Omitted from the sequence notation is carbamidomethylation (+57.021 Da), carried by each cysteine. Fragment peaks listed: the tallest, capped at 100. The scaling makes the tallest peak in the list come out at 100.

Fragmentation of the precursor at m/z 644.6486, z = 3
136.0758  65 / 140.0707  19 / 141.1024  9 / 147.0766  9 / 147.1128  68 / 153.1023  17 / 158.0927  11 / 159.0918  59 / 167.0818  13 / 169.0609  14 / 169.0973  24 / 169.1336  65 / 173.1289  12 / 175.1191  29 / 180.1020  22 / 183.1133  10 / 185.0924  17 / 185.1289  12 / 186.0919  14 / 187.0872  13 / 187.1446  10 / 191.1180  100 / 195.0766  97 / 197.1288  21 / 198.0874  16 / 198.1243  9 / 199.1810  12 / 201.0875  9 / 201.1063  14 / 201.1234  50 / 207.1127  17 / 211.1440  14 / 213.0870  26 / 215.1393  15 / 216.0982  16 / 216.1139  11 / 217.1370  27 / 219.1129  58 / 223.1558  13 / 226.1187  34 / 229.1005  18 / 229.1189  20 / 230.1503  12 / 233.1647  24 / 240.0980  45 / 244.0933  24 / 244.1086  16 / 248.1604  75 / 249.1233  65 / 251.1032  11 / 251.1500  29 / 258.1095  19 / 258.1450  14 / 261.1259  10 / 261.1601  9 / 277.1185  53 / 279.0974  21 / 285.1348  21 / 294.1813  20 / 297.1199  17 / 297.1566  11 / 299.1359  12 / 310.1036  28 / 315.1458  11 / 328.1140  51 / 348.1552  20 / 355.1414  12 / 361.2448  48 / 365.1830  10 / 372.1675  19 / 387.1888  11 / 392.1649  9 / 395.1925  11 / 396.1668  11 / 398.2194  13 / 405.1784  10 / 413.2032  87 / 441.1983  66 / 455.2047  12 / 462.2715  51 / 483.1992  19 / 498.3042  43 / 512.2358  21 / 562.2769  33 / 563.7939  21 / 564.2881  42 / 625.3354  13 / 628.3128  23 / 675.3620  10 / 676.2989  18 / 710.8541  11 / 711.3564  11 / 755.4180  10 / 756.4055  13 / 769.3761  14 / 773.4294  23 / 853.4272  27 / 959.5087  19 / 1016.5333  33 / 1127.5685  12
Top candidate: (pyro)-QTDLAFEQGWQFHLTK (very strong, 99%)
Molecular formula: C90H126N22O26
Calculated monoisotopic mass: 1930.9214 Da
Explained intensity: 39%
Backbone bonds with an ion: 11 of 15
Observed mass: 1930.924 Da
Residues the ladder does not order: Q1-T2, F6-Q8, Q11-F12
Annotated peaks: 195.08 -> b2-H2O, 413.20 -> a4, 248.16 -> y2, 147.11 -> y1, 441.20 -> b4, 159.09 -> imm(W), 328.11 -> b3, 361.24 -> y3, 498.30 -> y4, 564.29 -> y9-NH3++, 1016.53 -> y8, 310.10 -> b3-H2O, 213.09 -> b2, 628.31 -> y10-H2O++, 773.43 -> y6, 563.79 -> y9-H2O++, 512.24 -> b5, 348.16 -> int. AFE, 959.51 -> y7, 372.17 -> int. QGW, 185.09 -> a2, 398.22 -> int. FHL, 756.41 -> y6-NH3, 1127.57 -> y9-NH3, 230.15 -> y2-H2O, 711.36 -> y11++ isotope, 710.85 -> y11++, 755.42 -> y6-H2O, 405.18 -> int. FEQ

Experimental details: Enzymatic digestion was performed using trypsin. Instrument and fragmentation method: Q Exactive, HCD.